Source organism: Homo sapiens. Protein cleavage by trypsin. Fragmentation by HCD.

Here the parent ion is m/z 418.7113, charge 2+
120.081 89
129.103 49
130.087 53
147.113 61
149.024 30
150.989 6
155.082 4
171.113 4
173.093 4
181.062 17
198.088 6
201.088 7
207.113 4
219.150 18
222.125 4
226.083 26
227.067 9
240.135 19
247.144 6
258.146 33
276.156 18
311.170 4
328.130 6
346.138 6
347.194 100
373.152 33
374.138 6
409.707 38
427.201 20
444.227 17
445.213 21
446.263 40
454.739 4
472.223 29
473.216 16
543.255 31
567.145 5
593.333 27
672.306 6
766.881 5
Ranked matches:
* QDFVAEK	firm, 99%
Monoisotopic mass: 835.4076 Da
Precursor mass error: +0.6 ppm
Cleavages seen: 5 of 6
Neutral mass: 835.408 Da
Fragment annotation: Imm-F at 120.08, y1-H2O at 129.10, y1-NH3 at 130.09, y1 at 147.11, int(VA) at 171.11, int(AE-CO) at 173.09, int(AE) at 201.09, int(FV-CO) at 219.15, b2-H2O at 226.08, b2-NH3 at 227.07, int(FV) at 247.14, y2-H2O at 258.15, y2 at 276.16, y3 at 347.19, b3-H2O at 373.15, b3-NH3 at 374.14, parent-H2O++ at 409.71, y4 at 446.26, b4-H2O at 472.22, b5-H2O at 543.26, y5 at 593.33, b6-H2O at 672.31